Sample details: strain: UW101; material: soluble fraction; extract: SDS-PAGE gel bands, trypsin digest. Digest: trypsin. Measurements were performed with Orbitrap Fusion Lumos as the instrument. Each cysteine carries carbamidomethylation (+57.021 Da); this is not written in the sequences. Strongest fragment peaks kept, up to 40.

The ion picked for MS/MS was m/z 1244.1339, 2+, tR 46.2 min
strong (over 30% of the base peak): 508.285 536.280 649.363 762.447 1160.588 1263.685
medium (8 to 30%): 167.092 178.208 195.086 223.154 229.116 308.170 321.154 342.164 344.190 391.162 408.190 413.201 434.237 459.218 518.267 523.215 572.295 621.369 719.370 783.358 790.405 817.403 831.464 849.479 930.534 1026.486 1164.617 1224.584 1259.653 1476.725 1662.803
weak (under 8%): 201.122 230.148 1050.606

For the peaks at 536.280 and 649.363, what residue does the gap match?
The gap amounts to 113.083; the matching residue is leucine or isoleucine (L/I) at residue mass 113.084.

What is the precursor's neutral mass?
The neutral mass is 2486.253 Da, from (m/z − 1.00728) × 2.

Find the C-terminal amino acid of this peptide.
Residue: lysine (K).

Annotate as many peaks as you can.
167.092 -> int(GH-CO) | 195.086 -> int(GH) | 201.122 -> a2 | 229.116 -> b2 | 230.148 -> y2-CH4SO | 308.170 -> int(IGH) | 344.190 -> y3-CH4SO | 391.162 -> y3-NH3 | 408.190 -> y3 | 413.201 -> int(TDVP) | 459.218 -> y4-CH4SO | 508.285 -> a5 | 518.267 -> b5-H2O | 523.215 -> y4 | 536.280 -> b5 | 621.369 -> a6 | 649.363 -> b6 | 719.370 -> y6-CH4SO | 762.447 -> b7 | 790.405 -> y7-CH4SO | 831.464 -> b8-H2O | 849.479 -> b8 | 930.534 -> b9-H2O | 1026.486 -> y9 | 1160.588 -> y11-CH4SO | 1164.617 -> b11 | 1224.584 -> y11 | 1259.653 -> y12-CH4SO | 1263.685 -> b12

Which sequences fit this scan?
DIIGHILSVTDVPTTAAFLDNM[Oxidation]K (confidence 99%)